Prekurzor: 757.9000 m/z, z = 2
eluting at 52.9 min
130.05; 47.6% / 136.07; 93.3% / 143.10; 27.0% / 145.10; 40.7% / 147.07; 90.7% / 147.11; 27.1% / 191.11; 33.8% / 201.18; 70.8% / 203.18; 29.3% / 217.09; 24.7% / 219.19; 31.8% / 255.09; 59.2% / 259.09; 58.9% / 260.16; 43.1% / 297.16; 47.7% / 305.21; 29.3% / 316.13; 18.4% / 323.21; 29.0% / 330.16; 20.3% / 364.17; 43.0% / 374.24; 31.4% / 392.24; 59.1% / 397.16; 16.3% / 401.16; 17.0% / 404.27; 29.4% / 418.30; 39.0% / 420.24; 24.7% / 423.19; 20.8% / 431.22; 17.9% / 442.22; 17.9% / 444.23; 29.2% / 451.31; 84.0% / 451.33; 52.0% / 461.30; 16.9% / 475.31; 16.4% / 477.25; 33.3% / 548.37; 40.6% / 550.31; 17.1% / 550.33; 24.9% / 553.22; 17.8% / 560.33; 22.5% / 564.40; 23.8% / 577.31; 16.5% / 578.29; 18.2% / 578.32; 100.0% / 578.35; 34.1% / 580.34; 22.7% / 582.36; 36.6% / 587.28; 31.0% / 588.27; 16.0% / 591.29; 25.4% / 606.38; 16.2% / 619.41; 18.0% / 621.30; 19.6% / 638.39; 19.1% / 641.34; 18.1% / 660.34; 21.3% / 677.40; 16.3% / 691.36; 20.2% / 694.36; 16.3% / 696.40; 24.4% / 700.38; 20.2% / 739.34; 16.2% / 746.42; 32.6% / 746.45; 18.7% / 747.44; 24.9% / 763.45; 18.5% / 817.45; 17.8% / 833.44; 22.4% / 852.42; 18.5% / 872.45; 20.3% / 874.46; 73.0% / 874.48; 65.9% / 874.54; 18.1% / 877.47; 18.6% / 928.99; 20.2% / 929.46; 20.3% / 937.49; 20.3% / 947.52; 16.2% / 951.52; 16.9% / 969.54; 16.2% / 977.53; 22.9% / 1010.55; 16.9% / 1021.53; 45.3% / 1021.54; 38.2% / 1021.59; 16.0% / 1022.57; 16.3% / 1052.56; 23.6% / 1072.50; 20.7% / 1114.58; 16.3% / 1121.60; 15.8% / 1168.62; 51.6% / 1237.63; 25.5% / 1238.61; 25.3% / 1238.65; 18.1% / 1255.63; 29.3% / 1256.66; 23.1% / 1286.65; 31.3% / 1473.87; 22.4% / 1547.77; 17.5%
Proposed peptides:
- (+304.21)-SWPAQFFSLQ - 0.99
Modifications: an iTRAQ 8-plex tag on the N-terminus
Explained intensity: 25%
Cleavages seen: 8 of 9
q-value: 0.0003
Precursor neutral mass: 1513.785 Da
Order not shown by the fragments: P3-A4
Assignments: y1-NH3 at 130.05 | y1 at 147.07 | y2 at 260.16 | internal PAQ at 297.16 | tag ion at 305.21 | y3-NH3 at 330.16 | b1 at 392.24 | a2 at 550.33 | b2 at 578.32 | b4 at 746.42 | b5 at 874.48 | y8 at 937.49 | b6 at 1021.54 | b7 at 1168.62 | b8-H2O at 1237.63 | b8-NH3 at 1238.61 | b8 at 1255.63

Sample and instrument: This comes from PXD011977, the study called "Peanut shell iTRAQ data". Sample: Arachis hypogaea. The sample: run type: fraction series; material: shell; extract: high-pH reversed-phase peptide fraction; itraq channels: mixed treatment conditions. The sample was digested using trypsin. Spectra were acquired on TripleTOF 5600.